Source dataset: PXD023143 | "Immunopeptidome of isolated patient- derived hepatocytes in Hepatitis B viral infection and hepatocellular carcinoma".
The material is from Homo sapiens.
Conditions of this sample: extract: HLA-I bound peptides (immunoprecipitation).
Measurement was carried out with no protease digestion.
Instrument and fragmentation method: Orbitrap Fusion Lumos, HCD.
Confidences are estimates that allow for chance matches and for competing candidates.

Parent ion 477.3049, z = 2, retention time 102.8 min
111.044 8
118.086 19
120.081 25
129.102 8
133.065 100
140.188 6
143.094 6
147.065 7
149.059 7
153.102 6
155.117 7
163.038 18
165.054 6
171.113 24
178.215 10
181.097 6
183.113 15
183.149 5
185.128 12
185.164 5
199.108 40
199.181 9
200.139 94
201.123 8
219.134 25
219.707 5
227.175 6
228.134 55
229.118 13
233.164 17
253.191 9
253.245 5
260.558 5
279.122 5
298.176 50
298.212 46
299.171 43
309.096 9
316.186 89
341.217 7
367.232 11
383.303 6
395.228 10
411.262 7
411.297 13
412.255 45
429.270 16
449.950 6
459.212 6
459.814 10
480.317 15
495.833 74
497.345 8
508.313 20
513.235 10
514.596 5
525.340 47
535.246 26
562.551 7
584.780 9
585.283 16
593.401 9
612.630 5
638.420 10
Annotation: 118.086: y_1, 219.134: y_2, 316.186: y_3, 429.270: y_4, 228.134: b_2, 299.171: b_3, 412.255: b_4, 525.340: b_5, 638.420: b_6, 201.123: y_2-H2O, 298.176: y_3-H2O, 411.262: y_4-H2O, 395.228: b_4-NH3, 508.313: b_5-NH3, 200.139: a_2, 497.345: a_5, 171.113: internal PT-CO, 181.097: internal PT-H2O, 185.128: internal LA, 199.108: internal PT, 199.181: internal LL-CO, 227.175: internal LL, 298.212: internal LAL, 411.297: internal LALL
Call: NLALLLPTV
Reliability: 0.99
PTMs: none; Chemical formula: C45H80N10O12; Error: -0.5 ppm; Explained intensity: 57%; Precursor neutral mass: 952.595 Da